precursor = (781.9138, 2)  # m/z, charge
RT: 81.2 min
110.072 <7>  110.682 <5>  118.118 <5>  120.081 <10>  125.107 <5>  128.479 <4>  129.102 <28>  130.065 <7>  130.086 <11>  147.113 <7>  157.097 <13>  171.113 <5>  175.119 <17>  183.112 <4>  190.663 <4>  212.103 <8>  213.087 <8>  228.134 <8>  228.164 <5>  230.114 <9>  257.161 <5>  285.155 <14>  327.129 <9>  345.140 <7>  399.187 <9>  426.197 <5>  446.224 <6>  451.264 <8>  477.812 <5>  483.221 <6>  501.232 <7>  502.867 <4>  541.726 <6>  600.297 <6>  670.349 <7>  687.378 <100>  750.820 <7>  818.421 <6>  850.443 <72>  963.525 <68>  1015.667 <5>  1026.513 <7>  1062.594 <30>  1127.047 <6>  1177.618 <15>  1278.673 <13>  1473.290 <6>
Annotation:
| m/z | ion |
|---|---|
| 175.119 | y1 |
| 687.378 | y6 |
| 850.443 | y7 |
| 963.525 | y8 |
| 1062.594 | y9 |
| 1177.618 | y10 |
| 1278.673 | y11 |
| 157.097 | b2 |
| 285.155 | b3 |
| 501.232 | b5 |
| 600.297 | b6 |
| 670.349 | y6-NH3 |
| 483.221 | b5-H2O |
| 129.102 | a2 |
| 257.161 | a3 |
| 212.103 | int(QT-H2O) |
| 228.134 | int(VQ) |
| 230.114 | int(QT) |
| 327.129 | int(QTD-H2O) |
| 345.140 | int(QTD) |
Rank 1: GVQTDVLYPSLNTR
How sure: secure, 99%
Mods: none
Chemical formula: C68H111N19O23
Monoisotopic mass: 1561.8100 Da
Precursor error: +1.9 ppm
Explained intensity: 73%
Backbone bonds with an ion: 8 of 13
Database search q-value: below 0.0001
From protein: Alpha-1,3/1,6-mannosyltransferase ALG2 (alg2, A0A8C4E7Q5)
Position in protein: 193-206
Neutral mass: 1561.813 Da

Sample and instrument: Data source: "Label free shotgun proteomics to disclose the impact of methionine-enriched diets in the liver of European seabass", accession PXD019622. The biological material was derived from Dicentrarchus labrax. Sample conditions: material: liver; time: 85 days of feeding. The peptides result from digestion with trypsin. Analysis was carried out on Q Exactive.